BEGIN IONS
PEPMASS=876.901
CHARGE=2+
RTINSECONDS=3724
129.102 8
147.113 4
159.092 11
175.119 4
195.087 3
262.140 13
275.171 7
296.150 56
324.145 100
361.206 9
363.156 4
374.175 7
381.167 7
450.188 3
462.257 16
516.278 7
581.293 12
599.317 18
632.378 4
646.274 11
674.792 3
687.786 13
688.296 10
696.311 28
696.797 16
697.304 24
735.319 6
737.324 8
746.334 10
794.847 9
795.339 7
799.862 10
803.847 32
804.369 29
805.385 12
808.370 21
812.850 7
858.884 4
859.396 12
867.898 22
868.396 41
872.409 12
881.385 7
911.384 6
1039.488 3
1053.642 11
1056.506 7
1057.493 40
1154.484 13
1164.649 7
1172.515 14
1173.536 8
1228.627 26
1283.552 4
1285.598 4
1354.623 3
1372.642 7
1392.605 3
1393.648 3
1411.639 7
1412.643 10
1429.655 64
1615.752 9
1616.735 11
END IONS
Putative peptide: HWGSLDGQGSEHTVDK
Confidence in the match: near certain, 99%
Mods: none
Chemical formula: C74H109N23O27
Calculated monoisotopic mass: 1751.7863 Da
Bond coverage: 12 of 15
From protein: Carbonic anhydrase 2 (CA2, P00918)
Residues: 96-111
Organism: Homo sapiens
Annotation:
m/z 129.102: y1-H2O
m/z 147.113: y1
m/z 159.092: immonium W
m/z 262.140: y2
m/z 296.150: a2
m/z 324.145: b2
m/z 361.206: y3
m/z 363.156: b3-H2O
m/z 381.167: b3
m/z 450.188: b4-H2O
m/z 462.257: y4
m/z 599.317: y5
m/z 646.274: b12 2+
m/z 687.786: b13-H2O 2+
m/z 696.311: b6
m/z 696.797: b13 2+
m/z 697.304: b13 2+ 13C
m/z 735.319: b7-H2O
m/z 737.324: b14-H2O 2+
m/z 746.334: b14 2+
m/z 794.847: b15-H2O 2+
m/z 795.339: b15-NH3 2+
m/z 799.862: y15-NH3 2+
m/z 803.847: b15 2+
m/z 808.370: y15 2+
m/z 867.898: parent-H2O 2+
m/z 868.396: parent-NH3 2+
m/z 872.409: y8
m/z 881.385: b8
m/z 1039.488: y10-H2O
m/z 1057.493: y10
m/z 1154.484: b11
m/z 1172.515: y11
m/z 1285.598: y12
m/z 1354.623: y13-H2O
m/z 1372.642: y13
m/z 1392.605: b13
m/z 1411.639: y14-H2O
m/z 1412.643: y14-NH3
m/z 1429.655: y14
m/z 1615.752: y15

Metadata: The sample originates from Homo sapiens. Sample conditions: material: peripheral blood mononuclear cell nuclear extract; treatment: none (nuclear proteome); extract: nuclear extract, FASP digest; method: label-free, UPS2 spike-in. Fragmentation = HCD.